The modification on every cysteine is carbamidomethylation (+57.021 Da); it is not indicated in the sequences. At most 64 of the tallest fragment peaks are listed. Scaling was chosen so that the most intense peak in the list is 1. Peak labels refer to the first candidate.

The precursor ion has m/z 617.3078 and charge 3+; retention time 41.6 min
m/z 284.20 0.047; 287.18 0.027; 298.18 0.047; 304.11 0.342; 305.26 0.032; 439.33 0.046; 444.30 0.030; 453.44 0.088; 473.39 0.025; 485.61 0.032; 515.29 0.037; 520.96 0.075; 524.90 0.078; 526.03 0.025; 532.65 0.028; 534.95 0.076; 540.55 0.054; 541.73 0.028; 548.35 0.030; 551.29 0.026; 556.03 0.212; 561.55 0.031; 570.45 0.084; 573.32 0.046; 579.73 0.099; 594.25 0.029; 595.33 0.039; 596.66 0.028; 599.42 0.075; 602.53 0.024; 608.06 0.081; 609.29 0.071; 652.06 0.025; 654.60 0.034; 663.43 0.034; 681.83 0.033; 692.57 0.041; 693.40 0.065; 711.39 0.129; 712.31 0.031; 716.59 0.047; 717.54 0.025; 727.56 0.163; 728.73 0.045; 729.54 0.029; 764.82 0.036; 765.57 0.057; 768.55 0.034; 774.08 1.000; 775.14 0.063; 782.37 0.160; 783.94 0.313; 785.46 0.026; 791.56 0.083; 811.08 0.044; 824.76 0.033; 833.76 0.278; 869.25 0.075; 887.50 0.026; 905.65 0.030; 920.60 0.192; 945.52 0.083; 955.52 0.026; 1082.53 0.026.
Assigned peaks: b3 at 284.20, y2 at 304.11, b8²⁺ at 453.44, y7²⁺ at 473.39, b9²⁺ at 534.95, y4 at 548.35, y13³⁺ at 556.03, b10²⁺ at 570.45, y14³⁺ at 579.73, y9²⁺ at 599.42, b11²⁺ at 652.06, y10²⁺ at 663.43, y5 at 711.39, y5 M+1 at 712.31, b12²⁺ at 716.59, y11²⁺ at 727.56, b7 at 768.55, b13²⁺ at 774.08, y6 at 782.37, y12²⁺ at 783.94, y13²⁺ at 833.76, b8 at 905.65, y7 at 945.52, y8 at 1082.53
Best match: LAVLKQDHYAYEDER
P(correct): 0.99
Mods: none; Error: +0.5 ppm; Explained intensity: 65%; Protein: ABC transporter ATP-binding protein (NWMN_1303, A0A0H3KCP0); Residues: 66-80; Organism: Staphylococcus aureus; Precursor neutral mass: 1848.902 Da; Order taken from the database: E14-R15

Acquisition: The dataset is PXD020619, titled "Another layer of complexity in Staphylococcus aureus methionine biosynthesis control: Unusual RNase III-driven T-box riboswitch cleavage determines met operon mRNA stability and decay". The sample originates from Staphylococcus aureus subsp. aureus str. Newman. Conditions of this sample: strain: Newman; material: cells; medium: chemically defined medium without methionine; treatment: methionine addition after methionine deprivation; dose: 10 mM methionine; time: 240 min after methionine addition; method: Orbitrap Elite, label-free. Proteins were proteolysed with trypsin. Ions fragmented via CID. Fragment masses are of low resolution, good to about 0.5 m/z.